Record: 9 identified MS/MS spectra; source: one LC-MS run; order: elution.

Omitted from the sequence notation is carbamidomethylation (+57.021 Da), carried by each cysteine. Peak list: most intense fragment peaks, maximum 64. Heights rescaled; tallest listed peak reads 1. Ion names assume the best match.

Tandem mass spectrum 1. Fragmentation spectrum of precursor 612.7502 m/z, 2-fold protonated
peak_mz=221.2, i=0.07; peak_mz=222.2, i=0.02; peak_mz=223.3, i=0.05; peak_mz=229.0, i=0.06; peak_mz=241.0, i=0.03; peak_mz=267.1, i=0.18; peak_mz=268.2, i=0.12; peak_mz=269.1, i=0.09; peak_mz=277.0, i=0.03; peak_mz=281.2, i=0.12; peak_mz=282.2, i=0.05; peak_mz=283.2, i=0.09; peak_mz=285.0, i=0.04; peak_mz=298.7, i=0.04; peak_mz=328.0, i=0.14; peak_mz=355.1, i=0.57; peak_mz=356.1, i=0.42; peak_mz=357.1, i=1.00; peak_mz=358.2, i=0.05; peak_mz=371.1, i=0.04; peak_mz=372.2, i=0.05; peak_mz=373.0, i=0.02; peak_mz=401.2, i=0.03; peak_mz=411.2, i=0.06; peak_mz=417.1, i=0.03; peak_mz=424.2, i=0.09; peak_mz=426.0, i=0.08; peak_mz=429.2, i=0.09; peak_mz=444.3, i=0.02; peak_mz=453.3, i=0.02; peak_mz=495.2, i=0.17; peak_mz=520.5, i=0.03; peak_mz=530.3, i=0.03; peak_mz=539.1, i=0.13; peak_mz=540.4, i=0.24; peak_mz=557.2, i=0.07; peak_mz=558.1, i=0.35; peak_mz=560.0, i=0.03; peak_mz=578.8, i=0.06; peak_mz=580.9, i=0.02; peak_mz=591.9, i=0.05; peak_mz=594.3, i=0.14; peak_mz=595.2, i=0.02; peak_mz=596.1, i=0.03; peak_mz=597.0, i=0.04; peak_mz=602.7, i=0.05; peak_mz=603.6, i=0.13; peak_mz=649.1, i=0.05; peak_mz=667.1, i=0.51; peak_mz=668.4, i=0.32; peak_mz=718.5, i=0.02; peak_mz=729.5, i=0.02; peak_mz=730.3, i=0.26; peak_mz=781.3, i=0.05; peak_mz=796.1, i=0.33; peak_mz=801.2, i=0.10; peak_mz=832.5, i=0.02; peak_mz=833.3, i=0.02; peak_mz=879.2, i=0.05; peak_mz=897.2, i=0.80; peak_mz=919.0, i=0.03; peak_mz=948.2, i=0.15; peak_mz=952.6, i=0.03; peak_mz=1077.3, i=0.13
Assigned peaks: 277.0: y2, 424.2: y3, 495.2: y4, 667.1: y6, 796.1: y7, 897.2: y8, 229.0: b2, 328.0: b3, 429.2: b4, 558.1: b5, 730.3: b7, 801.2: b8, 948.2: b9, 1077.3: b10, 649.1: y6-H2O, 879.2: y8-H2O, 411.2: b4-H2O, 401.2: a4, 603.6: precursor-H2O^2
Hits:
  VEVTEGDAM[Oxidation]EE, high

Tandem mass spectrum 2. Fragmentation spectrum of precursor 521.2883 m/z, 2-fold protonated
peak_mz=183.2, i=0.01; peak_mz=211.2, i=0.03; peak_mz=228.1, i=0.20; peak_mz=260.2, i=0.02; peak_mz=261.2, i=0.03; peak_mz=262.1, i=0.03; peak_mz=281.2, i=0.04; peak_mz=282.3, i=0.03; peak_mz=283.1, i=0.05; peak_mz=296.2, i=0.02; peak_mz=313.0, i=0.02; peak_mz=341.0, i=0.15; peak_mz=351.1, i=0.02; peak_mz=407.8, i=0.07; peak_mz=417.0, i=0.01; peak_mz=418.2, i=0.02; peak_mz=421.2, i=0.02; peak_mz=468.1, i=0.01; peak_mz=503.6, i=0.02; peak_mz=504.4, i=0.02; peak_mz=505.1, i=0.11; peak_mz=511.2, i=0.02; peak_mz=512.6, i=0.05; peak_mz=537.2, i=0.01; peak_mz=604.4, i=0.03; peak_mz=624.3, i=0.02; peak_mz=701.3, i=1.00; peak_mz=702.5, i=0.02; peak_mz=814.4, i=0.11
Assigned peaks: 418.2: y4, 505.1: y5, 604.4: y6, 701.3: y7, 814.4: y8, 407.8: y8^2, 228.1: b2, 624.3: b6, 211.2: b2-NH3, 421.2: b4-NH3, 702.5: y7 13C
Hits:
  LNIPVSGGER, high

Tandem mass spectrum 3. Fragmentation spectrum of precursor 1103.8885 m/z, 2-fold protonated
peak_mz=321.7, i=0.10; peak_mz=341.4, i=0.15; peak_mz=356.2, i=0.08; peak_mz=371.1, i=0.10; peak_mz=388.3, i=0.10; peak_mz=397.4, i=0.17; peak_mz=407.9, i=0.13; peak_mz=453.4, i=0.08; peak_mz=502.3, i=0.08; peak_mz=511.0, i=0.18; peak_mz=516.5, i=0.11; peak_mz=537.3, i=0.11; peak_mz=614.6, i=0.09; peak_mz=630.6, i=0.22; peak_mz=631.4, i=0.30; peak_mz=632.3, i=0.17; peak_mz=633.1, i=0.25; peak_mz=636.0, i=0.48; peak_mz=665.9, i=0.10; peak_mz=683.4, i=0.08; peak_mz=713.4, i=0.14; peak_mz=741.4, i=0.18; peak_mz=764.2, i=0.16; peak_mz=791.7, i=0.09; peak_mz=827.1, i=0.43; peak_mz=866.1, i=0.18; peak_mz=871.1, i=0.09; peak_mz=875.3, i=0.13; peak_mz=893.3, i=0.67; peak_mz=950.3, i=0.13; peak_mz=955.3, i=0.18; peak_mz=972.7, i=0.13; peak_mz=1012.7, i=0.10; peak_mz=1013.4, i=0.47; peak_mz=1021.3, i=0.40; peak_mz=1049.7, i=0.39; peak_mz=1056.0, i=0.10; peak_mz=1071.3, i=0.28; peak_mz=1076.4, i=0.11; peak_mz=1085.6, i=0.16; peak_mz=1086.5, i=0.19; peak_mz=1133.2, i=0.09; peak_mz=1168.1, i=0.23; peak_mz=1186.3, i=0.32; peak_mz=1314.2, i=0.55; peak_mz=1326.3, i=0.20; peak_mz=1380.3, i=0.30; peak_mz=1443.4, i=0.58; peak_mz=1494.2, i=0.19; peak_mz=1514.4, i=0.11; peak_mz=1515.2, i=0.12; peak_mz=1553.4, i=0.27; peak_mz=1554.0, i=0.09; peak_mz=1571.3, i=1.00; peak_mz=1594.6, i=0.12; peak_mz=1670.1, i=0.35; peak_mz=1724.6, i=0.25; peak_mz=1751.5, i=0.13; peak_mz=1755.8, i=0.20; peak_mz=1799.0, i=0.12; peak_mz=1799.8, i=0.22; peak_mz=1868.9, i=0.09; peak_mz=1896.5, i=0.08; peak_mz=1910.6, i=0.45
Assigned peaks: 827.1: y7, 1071.3: y9, 1186.3: y10, 1314.2: y12, 1443.4: y13, 1514.4: y14, 1571.3: y15, 1670.1: y16, 407.9: b3, 537.3: b4, 636.0: b5, 764.2: b7, 893.3: b8, 950.3: b9, 1021.3: b10, 1380.3: b13, 1494.2: b14, 1724.6: b16, 1910.6: b18, 1168.1: y10-H2O, 1553.4: y15-H2O, 875.3: b8-H2O, 1515.2: y14 13C
Hits:
  DYEEVGAEGADDENDDGEDY, high

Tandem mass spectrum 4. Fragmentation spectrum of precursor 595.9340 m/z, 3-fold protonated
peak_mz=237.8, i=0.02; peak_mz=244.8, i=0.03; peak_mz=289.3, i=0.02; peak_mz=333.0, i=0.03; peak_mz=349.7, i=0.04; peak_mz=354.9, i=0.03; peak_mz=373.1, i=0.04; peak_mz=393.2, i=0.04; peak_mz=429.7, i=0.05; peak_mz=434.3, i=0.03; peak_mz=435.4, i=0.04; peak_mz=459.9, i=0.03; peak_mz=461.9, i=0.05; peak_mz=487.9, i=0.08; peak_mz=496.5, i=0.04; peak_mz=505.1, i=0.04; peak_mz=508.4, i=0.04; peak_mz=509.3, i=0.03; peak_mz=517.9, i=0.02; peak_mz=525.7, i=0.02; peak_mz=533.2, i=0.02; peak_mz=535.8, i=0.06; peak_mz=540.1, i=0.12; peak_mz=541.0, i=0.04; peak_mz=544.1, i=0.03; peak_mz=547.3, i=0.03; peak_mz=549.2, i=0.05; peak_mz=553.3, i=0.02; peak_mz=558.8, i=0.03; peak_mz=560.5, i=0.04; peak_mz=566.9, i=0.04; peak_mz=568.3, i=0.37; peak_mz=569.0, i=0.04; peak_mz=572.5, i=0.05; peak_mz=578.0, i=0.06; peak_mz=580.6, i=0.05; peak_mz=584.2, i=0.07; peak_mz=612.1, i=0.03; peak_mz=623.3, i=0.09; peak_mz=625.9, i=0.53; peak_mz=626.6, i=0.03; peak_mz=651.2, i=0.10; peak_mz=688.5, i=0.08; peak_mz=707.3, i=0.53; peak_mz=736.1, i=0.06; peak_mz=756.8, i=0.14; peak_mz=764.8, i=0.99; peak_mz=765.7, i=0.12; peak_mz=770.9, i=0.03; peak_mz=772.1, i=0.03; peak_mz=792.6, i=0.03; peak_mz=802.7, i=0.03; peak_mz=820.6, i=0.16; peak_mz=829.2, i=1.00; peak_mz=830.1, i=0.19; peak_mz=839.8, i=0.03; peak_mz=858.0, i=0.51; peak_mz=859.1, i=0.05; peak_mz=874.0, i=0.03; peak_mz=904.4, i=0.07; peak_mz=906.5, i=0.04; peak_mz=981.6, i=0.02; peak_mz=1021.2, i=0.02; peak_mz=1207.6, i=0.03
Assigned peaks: 393.2: y3, 623.3: y5, 736.1: y6, 540.1: y9^2, 568.3: y10^2, 625.9: y11^2, 707.3: y12^2, 764.8: y13^2, 829.2: y14^2, 858.0: y15^2, 373.1: b4, 651.2: b6, 525.7: b10^2, 770.9: b14^2, 688.5: b13-H2O^2
Hits:
  AGEDYDGGRELDDFVK, high

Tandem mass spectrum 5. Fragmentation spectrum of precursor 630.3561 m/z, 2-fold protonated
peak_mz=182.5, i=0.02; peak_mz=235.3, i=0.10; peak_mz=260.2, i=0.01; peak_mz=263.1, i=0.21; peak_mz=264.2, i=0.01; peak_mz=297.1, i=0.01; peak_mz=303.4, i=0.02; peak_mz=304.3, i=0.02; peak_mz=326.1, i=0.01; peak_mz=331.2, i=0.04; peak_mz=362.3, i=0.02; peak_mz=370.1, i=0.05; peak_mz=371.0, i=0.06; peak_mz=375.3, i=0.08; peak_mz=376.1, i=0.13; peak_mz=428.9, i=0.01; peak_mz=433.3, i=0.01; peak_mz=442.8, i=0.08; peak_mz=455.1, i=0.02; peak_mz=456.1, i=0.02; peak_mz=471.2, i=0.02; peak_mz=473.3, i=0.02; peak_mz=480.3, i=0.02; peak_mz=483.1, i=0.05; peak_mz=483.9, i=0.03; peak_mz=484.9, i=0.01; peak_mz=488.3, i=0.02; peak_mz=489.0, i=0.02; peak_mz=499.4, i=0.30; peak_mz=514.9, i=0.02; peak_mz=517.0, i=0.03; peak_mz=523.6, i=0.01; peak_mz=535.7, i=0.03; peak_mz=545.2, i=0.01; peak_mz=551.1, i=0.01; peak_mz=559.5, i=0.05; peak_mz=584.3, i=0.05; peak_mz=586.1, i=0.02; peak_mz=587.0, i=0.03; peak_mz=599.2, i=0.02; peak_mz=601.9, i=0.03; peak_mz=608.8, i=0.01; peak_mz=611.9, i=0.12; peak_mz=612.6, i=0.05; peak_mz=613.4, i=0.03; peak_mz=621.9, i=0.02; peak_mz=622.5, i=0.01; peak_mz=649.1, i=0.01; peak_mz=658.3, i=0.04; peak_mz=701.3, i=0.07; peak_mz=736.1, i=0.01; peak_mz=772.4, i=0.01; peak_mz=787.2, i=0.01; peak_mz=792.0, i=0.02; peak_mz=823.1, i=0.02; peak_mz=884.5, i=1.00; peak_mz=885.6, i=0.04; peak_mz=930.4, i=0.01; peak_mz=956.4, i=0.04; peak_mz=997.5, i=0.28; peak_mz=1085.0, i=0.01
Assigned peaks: 375.3: y3, 658.3: y6, 884.5: y8, 442.8: y8^2, 997.5: y9, 499.4: y9^2, 263.1: b2, 376.1: b3, 473.3: b4, 701.3: b6, 956.4: b9, 455.1: b4-H2O, 584.3: b5-H2O, 235.3: a2
Hits:
  VYLPEVALAER, high

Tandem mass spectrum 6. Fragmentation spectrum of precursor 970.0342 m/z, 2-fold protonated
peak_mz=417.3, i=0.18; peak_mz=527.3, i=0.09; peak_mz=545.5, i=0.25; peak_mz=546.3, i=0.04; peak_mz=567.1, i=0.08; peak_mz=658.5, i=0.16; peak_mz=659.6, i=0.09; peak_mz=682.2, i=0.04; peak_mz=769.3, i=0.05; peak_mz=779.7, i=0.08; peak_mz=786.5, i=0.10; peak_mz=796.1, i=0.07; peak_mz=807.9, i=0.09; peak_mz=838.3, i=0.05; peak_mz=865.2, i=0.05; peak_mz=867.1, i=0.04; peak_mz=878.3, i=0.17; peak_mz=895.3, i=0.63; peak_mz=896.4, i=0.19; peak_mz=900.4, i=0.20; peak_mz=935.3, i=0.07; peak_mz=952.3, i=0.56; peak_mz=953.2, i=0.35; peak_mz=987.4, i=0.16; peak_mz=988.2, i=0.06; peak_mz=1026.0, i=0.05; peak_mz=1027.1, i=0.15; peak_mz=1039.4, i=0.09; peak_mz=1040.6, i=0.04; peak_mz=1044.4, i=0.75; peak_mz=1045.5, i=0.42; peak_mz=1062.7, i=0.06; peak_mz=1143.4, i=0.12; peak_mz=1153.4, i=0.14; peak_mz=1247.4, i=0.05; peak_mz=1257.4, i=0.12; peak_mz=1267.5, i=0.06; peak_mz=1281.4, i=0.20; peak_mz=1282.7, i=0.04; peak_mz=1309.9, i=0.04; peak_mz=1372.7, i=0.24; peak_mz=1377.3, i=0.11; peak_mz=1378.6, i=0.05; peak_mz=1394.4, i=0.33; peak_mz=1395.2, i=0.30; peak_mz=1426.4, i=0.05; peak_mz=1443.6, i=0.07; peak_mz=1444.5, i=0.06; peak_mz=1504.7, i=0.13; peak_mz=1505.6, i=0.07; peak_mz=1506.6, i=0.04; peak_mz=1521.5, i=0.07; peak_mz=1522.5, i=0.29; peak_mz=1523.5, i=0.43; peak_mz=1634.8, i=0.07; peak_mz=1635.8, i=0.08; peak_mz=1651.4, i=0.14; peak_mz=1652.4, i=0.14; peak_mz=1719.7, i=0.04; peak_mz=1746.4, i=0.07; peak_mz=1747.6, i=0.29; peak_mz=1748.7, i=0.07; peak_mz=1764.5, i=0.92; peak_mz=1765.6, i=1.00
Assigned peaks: 417.3: y3, 658.5: y5, 786.5: y6, 900.4: y7, 987.4: y8, 1044.4: y9, 1143.4: y10, 1257.4: y11, 1372.7: y12, 1443.6: y13, 567.1: b6, 682.2: b7, 796.1: b8, 895.3: b9, 952.3: b10, 1039.4: b11, 1153.4: b12, 1281.4: b13, 1394.4: b14, 1522.5: b15, 1764.5: b17, 769.3: y6-NH3, 1426.4: y13-NH3, 878.3: b9-NH3, 935.3: b10-NH3, 1504.7: b15-H2O, 1634.8: b16-NH3, 1747.6: b17-NH3, 659.6: y5 13C, 896.4: b9 13C, 953.2: b10 13C, 988.2: y8 13C, 1040.6: b11 13C, 1045.5: y9 13C, 1395.2: b14 13C, 1444.5: y13 13C, 1635.8: b16-NH3 13C, 1748.7: b17-NH3 13C, 1765.6: b17 13C
Hits:
  VLIAVADNVGSNQLQEIR, high

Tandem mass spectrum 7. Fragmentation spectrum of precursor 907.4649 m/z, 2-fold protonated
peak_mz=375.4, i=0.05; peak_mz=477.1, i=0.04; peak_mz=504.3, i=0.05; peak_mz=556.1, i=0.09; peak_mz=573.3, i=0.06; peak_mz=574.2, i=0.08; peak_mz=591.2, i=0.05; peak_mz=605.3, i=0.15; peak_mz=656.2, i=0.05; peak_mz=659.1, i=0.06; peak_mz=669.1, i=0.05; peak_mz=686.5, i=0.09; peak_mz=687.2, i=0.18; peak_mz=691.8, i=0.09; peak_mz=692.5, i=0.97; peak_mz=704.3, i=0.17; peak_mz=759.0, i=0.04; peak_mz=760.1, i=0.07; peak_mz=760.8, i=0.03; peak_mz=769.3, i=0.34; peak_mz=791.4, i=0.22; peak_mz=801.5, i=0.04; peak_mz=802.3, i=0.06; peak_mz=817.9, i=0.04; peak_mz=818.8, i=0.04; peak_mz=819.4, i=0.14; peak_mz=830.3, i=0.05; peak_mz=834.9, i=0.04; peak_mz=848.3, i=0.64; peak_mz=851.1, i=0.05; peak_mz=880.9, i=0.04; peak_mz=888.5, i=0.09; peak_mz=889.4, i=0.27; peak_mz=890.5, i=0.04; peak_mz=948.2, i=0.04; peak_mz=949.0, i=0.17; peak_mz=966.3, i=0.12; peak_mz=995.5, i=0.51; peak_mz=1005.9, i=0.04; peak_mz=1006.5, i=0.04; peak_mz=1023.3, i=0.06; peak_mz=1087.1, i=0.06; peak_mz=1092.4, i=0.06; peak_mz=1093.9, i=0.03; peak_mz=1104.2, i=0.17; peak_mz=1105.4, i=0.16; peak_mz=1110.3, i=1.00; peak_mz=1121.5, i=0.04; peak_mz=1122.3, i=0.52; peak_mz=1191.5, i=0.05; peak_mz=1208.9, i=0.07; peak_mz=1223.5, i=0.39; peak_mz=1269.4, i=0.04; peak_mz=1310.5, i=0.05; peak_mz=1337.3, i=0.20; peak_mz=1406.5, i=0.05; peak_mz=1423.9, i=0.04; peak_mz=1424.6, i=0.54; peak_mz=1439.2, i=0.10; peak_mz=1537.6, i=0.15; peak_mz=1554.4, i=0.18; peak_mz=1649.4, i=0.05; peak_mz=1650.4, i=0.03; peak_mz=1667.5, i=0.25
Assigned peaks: 504.3: y4, 605.3: y5, 692.5: y6, 791.4: y7, 848.3: y8, 995.5: y9, 1110.3: y10, 556.1: y10^2, 1223.5: y11, 1337.3: y12, 669.1: y12^2, 1424.6: y13, 769.3: y14^2, 477.1: b4, 591.2: b5, 704.3: b6, 819.4: b7, 966.3: b8, 1023.3: b9, 1122.3: b10, 1310.5: b12, 1554.4: b14, 1667.5: b15, 830.3: y8-H2O, 1092.4: y10-H2O, 1406.5: y13-H2O, 573.3: b5-H2O, 574.2: b5-NH3, 686.5: b6-H2O, 687.2: b6-NH3, 802.3: b7-NH3, 948.2: b8-H2O, 1006.5: b9-NH3, 1104.2: b10-H2O, 1191.5: b11-H2O, 1537.6: y14 or b14-NH3
Hits:
  LYISNLDFGVSTEDIK, high

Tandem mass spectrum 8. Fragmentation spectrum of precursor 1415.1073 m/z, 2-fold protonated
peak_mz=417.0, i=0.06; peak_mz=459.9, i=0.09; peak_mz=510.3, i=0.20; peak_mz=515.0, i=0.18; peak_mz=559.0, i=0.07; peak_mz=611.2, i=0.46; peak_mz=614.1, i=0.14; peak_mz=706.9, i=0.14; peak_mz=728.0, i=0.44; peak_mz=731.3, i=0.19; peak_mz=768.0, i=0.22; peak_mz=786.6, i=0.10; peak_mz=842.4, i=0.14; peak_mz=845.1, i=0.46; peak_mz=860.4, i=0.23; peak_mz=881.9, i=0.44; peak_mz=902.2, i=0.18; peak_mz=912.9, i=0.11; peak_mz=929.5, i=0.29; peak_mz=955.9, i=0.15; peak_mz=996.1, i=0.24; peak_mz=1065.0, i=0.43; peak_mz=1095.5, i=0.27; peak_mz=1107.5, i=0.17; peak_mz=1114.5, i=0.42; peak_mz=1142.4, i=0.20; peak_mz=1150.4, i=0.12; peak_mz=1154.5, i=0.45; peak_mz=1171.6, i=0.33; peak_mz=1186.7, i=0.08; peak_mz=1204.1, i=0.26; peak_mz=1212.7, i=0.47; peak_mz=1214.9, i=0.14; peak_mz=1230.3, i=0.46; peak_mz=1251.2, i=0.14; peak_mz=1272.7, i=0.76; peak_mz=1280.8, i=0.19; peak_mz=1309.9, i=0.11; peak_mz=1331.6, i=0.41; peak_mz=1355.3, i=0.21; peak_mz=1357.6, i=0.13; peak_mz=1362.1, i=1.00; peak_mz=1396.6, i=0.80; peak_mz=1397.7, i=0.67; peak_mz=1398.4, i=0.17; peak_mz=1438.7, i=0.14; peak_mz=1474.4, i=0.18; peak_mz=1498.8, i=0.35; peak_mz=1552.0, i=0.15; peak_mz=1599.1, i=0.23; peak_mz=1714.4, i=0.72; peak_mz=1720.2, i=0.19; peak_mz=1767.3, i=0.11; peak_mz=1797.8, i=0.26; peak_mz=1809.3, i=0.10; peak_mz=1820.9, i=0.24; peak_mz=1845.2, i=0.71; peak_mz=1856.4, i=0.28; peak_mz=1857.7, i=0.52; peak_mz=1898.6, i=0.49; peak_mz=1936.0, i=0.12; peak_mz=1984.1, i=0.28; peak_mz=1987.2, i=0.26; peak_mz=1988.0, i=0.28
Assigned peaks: 1355.3: y14, 1714.4: y17, 1856.4: y19, 559.0: b5, 845.1: b9, 902.2: b10, 1230.3: b14, 1474.4: b16, 1898.6: b22-H2O
Hits:
  FADQPASGAGAAADPFASAAAAADDDDLYS, fairly high

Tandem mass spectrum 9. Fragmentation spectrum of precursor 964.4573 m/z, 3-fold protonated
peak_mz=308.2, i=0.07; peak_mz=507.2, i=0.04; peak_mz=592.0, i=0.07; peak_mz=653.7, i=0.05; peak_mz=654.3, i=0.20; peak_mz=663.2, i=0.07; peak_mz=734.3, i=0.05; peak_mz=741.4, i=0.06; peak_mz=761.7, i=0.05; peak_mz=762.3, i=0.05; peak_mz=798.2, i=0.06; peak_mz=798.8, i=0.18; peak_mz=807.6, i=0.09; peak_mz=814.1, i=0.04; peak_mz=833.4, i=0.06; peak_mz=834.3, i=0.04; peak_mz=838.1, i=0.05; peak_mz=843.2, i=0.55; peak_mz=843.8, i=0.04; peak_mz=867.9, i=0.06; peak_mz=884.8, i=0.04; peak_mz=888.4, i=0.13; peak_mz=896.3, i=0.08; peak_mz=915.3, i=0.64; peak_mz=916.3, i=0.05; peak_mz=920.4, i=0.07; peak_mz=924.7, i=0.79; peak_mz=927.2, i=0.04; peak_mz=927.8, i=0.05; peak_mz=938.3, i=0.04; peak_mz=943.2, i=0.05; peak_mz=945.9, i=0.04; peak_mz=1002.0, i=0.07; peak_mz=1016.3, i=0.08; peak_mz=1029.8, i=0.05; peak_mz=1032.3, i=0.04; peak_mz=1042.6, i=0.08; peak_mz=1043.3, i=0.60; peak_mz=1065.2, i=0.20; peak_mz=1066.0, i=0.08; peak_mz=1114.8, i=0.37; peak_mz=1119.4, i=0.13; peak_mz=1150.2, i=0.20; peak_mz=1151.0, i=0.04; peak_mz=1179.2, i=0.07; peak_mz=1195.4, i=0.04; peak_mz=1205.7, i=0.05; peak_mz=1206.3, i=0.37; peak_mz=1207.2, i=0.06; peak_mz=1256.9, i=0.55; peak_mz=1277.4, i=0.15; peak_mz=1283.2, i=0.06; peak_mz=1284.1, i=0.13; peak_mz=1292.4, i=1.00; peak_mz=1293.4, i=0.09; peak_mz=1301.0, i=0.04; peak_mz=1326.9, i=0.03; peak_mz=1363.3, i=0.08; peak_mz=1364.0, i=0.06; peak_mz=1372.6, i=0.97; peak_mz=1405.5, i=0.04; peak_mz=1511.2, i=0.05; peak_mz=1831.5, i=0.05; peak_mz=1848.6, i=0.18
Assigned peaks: 592.0: y5, 663.2: y6, 762.3: y7, 833.4: y8, 1043.3: y10, 1206.3: y11, 1277.4: y12, 1119.4: y20^2, 654.3: b7, 888.4: b9, 1016.3: b10, 1179.2: b11, 734.3: b14^2, 807.6: b15^2, 843.2: b16^2, 1848.6: b17, 924.7: b17^2, 1029.8: b19^2, 1065.2: b20^2, 1114.8: b21^2, 1150.2: b22^2, 1256.9: b24^2, 1292.4: b25^2, 1372.6: b26^2, 798.8: b15-H2O^2, 1284.1: b25-NH3^2 or b25-H2O^2, 1207.2: y11 13C
Hits:
  LGPSEAVSFQYSNSFAYPLAVANVACE, high

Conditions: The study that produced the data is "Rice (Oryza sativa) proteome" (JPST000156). Species of origin: Oryza sativa. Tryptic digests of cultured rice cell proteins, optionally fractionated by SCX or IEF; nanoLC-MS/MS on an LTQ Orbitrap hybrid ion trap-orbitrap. The sample: material: undifferentiated cultured cells; extract: tryptic digest; fraction: SCX flow-through. Proteins were subjected to digestion with trypsin. Instrument = LTQ Orbitrap; fragmentation = CID. Fragments were measured at unit resolution, so match them within 0.5 m/z.